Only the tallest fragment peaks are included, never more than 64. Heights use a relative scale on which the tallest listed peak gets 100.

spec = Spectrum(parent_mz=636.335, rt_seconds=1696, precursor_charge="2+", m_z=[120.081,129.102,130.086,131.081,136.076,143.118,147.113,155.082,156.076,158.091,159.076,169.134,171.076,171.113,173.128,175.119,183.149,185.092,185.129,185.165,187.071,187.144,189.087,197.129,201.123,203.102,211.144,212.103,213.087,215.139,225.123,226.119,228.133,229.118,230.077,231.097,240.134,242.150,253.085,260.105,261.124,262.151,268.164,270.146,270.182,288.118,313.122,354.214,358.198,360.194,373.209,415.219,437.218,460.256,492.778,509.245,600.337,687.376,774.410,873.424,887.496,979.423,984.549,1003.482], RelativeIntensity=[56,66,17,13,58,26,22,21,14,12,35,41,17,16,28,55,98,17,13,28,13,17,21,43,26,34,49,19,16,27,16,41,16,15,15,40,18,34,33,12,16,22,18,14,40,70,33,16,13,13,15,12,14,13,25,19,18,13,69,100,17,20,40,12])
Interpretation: TGEPISAQEALR (0.99)
Elemental formula: C53H90N16O20
Residues the ladder does not order: T1-G2, A7-L11
Fragment matches: {"288.12": "b3+", "774.41": "y7+", "175.12": "y1+", "984.55": "y9+", "159.08": "b2+", "492.78": "y9++", "887.50": "y8+", "687.38": "y6+", "131.08": "a2+", "158.09": "y1-NH3+"}

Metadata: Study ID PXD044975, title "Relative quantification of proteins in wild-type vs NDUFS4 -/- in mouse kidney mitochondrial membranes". Sample source (organism): Mus musculus. Sample details: material: kidney mitochondrial membranes; genotype: Ndufs4 knockout (-/-); health: Leigh syndrome model; time: age 4-5 weeks. Digestion was done with trypsin. Run on Q Exactive HF, fragmented with HCD.